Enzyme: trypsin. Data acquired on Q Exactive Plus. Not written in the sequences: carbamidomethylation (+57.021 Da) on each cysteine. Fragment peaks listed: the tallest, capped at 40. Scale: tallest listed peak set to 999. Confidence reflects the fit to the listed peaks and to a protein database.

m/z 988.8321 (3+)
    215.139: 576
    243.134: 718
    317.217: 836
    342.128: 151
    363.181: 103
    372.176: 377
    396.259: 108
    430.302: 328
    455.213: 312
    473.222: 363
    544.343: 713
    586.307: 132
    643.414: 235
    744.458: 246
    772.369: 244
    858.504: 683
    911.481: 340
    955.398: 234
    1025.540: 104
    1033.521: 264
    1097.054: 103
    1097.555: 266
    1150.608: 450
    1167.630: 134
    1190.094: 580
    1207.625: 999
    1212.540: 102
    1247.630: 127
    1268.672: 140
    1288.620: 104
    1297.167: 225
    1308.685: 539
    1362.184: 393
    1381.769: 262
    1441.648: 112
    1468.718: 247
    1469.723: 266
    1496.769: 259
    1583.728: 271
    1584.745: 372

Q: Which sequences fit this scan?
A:
* IEETLGEKPGITIDCTGYENTVNIGLK	0.99

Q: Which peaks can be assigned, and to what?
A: 317.217 [y3]; 430.302 [y4]; 544.343 [y5]; 643.414 [y6]; 744.458 [y7]; 858.504 [y8]; 1150.608 [y10]; 1207.625 [y11]; 1308.685 [y12]; 1468.718 [y13]; 1583.728 [y14]; 1097.054 [y20++]; 1190.094 [y22++]; 1297.167 [y24++]; 243.134 [b2]; 372.176 [b3]; 473.222 [b4]; 586.307 [b5]; 772.369 [b7]; 1167.630 [b11]; 1268.672 [b12]; 1381.769 [b13]; 1496.769 [b14]; 455.213 [b4-H2O]; 215.139 [a2]; 396.259 [int(KPGI)]; 1469.723 [y13 M+1]

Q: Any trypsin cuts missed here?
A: Zero.